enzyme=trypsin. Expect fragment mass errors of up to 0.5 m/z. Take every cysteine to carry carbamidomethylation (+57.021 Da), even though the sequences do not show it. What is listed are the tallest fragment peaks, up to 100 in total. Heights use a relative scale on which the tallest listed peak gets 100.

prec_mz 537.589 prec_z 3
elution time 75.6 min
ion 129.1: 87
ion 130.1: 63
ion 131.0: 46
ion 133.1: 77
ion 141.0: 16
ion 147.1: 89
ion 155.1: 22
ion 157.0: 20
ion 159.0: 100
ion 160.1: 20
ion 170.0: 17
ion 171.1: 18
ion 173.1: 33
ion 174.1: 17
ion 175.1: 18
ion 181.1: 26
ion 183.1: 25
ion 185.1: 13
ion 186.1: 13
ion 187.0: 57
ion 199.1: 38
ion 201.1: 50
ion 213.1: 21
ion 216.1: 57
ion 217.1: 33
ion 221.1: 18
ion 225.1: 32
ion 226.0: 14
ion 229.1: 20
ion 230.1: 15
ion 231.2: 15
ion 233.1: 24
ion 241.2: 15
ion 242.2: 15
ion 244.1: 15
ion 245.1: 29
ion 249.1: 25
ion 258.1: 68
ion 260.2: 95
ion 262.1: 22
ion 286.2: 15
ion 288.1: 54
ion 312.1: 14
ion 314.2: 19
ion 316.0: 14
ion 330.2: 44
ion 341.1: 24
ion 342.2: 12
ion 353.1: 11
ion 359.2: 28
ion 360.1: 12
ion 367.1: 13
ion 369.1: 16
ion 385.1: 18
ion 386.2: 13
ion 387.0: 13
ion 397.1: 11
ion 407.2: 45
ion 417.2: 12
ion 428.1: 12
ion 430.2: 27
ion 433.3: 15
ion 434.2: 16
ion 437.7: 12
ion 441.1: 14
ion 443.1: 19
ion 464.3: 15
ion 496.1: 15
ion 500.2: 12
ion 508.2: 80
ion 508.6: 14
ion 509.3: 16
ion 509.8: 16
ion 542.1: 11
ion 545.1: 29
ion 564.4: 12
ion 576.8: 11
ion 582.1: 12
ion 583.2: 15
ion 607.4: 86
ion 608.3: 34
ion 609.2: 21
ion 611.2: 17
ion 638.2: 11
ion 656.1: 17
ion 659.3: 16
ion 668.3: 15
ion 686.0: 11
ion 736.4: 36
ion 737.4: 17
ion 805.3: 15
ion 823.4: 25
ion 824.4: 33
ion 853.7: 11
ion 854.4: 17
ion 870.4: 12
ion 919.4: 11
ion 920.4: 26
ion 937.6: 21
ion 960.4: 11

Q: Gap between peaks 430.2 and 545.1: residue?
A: For a gap of 114.9, the match is aspartate (D), with residue mass 115.0.

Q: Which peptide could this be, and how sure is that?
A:
  TGEAADENSEVTFIK [high]

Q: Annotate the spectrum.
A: 129.1 -> y(1)-H2O | 147.1 -> y(1) | 159.0 -> b(2) | 260.2 -> y(2) | 288.1 -> b(3) | 341.1 -> b(4)-H2O | 359.2 -> b(4) | 407.2 -> y(3) | 430.2 -> b(5) | 508.2 -> y(4) | 545.1 -> b(6) | 607.4 -> y(5) | 608.3 -> y(5) iso1 | 736.4 -> y(6) | 737.4 -> y(6) iso1 | 823.4 -> y(7) | 937.6 -> y(8)

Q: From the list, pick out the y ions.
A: y1, y2, y3, y4, y5, y6, y7 and y8.

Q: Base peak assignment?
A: mz=159.0; ion=b(2); description=the first 2 residues (TG), charge 1+